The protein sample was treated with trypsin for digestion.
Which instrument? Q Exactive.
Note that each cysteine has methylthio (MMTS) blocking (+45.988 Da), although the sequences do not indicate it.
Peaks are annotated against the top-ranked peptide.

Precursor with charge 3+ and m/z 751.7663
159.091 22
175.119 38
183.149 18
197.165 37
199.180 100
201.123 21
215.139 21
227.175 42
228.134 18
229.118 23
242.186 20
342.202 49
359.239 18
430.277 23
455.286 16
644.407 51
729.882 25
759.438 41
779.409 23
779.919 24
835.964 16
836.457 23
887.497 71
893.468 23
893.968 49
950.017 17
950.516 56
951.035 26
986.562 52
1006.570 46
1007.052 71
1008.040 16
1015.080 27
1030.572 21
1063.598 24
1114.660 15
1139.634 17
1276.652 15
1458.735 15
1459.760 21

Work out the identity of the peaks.
y1 +R (175.119), y3 +AL (359.239), y4 +A (430.277), y6 +TL (644.407), y7 +D (759.438), y8 +Q (887.497), y9 +V (986.562), y10 +K (1114.660), y13 +NDD (1458.735), y13(2+) (729.882), y14(2+) +V (779.409), y15(2+) +L (835.964), y16(2+) +D (893.468), y17(2+) +I (950.017), y18(2+) +L (1006.570), b2 +KI (242.186), b8(2+) (455.286), b10 +DD (1139.634), internal IL-CO (199.180), internal ID-CO (201.123), internal TL (215.139), internal IL (227.175), internal VQ (228.134), internal ID (229.118), internal LID (342.202), y16(2+) M+1 (893.968)

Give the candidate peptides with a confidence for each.
KILIDLVNDDKVQDTLAALR
How sure: very strong
Other contenders: none

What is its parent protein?
Uncharacterized protein LOC103508016 (LOC103508016, A0A1S3CZ45), residues 68 to 87.

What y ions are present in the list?
y1, y3, y4, y6, y7, y8, y9, y10, y13, y14, y15, y16, y17 and y18.

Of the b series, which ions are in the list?
b2, b8 and b10.

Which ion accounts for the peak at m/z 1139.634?
m/z 1139.634 is assigned as b10, that is, the first 10 residues (KILIDLVNDD), charge 1+.